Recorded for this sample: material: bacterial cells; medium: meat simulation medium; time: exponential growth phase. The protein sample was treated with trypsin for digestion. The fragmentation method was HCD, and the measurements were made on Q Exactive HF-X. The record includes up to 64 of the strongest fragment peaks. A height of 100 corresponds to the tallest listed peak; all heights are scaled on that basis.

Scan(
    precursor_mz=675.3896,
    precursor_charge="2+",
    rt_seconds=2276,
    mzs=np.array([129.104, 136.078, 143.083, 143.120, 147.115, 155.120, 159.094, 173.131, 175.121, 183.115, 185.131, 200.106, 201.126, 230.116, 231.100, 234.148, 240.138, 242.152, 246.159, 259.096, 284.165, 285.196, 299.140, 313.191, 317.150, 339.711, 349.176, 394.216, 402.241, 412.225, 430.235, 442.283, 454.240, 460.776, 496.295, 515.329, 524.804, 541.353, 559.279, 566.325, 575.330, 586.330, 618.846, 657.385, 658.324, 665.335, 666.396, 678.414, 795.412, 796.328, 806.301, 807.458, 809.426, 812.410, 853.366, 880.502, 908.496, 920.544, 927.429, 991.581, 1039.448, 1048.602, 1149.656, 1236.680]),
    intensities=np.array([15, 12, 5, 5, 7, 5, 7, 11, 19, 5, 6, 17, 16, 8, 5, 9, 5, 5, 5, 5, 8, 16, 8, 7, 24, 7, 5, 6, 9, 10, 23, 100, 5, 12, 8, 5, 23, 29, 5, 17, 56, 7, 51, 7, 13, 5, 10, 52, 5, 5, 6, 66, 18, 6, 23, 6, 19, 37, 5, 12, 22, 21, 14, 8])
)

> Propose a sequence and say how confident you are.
{"ISTGAIEHVPVAR": "very strong"}

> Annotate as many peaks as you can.
y1+ = 175.121, y2+ = 246.159, y4+ = 442.283, y5+ = 541.353, y6+ = 678.414, y6++ = 339.711, y7+ = 807.458, y8+ = 920.544, y8++ = 460.776, y9+ = 991.581, y9++ = 496.295, y10+ = 1048.602, y10++ = 524.804, y11+ = 1149.656, y11++ = 575.330, y12+ = 1236.680, y12++ = 618.846, b2+ = 201.126, b5+ = 430.235, b8+ = 809.426, b9+ = 908.496, y11-H2O++ = 566.325, b2-H2O+ = 183.115, b3-H2O+ = 284.165, b5-H2O+ = 412.225, a2+ = 173.131, a5+ = 402.241, a9+ = 880.502, int AI = 185.131, int TGA = 230.116, int GAI = 242.152, int STGA = 317.150